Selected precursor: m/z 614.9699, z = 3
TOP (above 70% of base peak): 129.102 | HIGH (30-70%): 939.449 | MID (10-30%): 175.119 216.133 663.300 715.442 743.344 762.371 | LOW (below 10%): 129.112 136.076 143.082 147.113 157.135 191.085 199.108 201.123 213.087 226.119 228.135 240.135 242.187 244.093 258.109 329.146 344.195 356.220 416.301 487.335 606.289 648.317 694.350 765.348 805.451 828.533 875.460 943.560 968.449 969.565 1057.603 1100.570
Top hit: KLEC(+57.02)PDPQIVGHYMR (very strong)
Mods: carbamidomethylation on C4
Formula: C80H127N23O23S2
Calculated monoisotopic mass: 1841.8917 Da
Precursor error: -2.1 ppm
Explained intensity: 28%
Bonds covered: 7 of 14
From protein: Protein unc-13 homolog A (Unc13a, Q4KUS2)
Protein's organism: Mus musculus
Measured neutral mass: 1841.888 Da
Order not fixed by the main ion series: K1-L2, E3-D6, P7-Q8, H12-M14
Annotation: y1 at 175.119, y4 at 606.289, y5 at 663.300, y6 at 762.371, y7 at 875.460, y9 at 1100.570, b2 at 242.187, b6 at 743.344, b8 at 968.449, y11-17^2 at 648.317, immonium R at 129.112, immonium Y at 136.076

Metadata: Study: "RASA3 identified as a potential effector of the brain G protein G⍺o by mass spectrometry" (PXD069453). Origin (species): Mus musculus. The peptides result from digestion with trypsin. Note that the instrument was Q Exactive Plus.